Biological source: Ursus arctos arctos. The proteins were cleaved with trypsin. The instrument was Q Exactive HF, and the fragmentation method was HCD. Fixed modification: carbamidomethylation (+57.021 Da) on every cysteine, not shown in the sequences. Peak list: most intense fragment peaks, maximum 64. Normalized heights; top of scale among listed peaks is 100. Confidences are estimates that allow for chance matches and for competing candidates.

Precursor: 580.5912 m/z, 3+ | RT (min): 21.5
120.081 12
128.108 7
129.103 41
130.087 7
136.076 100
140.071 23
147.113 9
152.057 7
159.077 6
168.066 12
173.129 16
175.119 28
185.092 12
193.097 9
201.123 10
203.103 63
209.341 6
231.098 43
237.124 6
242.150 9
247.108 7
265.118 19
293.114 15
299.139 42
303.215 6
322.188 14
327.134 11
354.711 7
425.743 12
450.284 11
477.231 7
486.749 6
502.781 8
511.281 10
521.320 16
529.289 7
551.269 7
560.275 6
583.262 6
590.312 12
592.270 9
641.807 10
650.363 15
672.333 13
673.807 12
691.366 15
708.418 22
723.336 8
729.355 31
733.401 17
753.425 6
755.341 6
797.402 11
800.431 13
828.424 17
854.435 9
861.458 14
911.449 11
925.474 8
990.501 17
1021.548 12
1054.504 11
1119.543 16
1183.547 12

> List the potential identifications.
{"TEYYEEQM[Oxidation]EAFKR": "99%"}

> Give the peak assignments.
- 120.08: F immonium
- 136.08: Y immonium
- 175.12: y1
- 203.10: a2
- 231.10: b2
- 303.22: y2
- 450.28: y3
- 521.32: y4
- 560.28: y9-CH4SO(2+)
- 592.27: y9(2+)
- 641.81: y10-CH4SO(2+)
- 650.36: y5
- 673.81: y10(2+)
- 723.34: y11-CH4SO(2+)
- 733.40: y6-CH4SO
- 755.34: y11(2+)
- 797.40: y6
- 861.46: y7-CH4SO
- 990.50: y8-CH4SO
- 1054.50: y8
- 1119.54: y9-CH4SO
- 1183.55: y9

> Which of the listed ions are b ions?
b2.

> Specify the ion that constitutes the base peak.
The signal at m/z 136.076 corresponds to Y immonium, namely the immonium ion of tyrosine.

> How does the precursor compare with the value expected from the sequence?
The theoretical m/z is 580.5909, which gives an error of +0.5 ppm.